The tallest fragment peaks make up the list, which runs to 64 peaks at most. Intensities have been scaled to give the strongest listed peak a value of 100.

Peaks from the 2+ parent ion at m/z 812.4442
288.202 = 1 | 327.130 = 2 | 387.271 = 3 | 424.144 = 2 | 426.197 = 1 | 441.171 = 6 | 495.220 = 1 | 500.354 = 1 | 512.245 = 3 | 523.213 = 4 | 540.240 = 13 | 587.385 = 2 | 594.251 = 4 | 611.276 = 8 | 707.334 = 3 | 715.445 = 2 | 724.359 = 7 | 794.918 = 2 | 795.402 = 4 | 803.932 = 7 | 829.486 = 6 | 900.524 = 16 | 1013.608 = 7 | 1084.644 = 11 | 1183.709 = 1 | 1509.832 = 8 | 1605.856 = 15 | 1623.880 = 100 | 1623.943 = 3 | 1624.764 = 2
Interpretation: NPDNVAIANQSIVLR
Reliability: very strong
Modifications: none
Formula: C69H118N22O23
Mass error: -0.1 ppm
Bonds covered: 12 of 14
Protein's organism: Akkermansia muciniphila
Measured neutral mass: 1622.874 Da
Residues the ladder does not order: P2-D3, L14-R15
Annotated peaks: y2 +LR = 288.202, y3 +V = 387.271, y4 +I = 500.354, y5 +S = 587.385, y6 +Q = 715.445, y7 +N = 829.486, y8 +A = 900.524, y9 +I = 1013.608, y10 +A = 1084.644, y11 +V = 1183.709, y14 +PDN = 1509.832, b3 +NPD = 327.130, b4 +N = 441.171, b5 +V = 540.240, b6 +A = 611.276, b7 +I = 724.359, b8 +A = 795.402, b4-NH3 = 424.144, b5-NH3 = 523.213, b6-NH3 = 594.251, b7-NH3 = 707.334, a5 = 512.245, precursor-NH3++ = 803.932, precursor = 1623.880, int(PDNV) = 426.197

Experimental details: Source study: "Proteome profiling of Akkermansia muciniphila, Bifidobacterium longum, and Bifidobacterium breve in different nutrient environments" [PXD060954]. The sample material stems from Akkermansia muciniphila ATCC BAA-835. Sample conditions: strain: ATCC BAA-835; treatment: monoculture; medium: BHI base medium; material: cell pellet; time: 24 h. The digest was prepared with trypsin. The instrument was timsTOF Pro.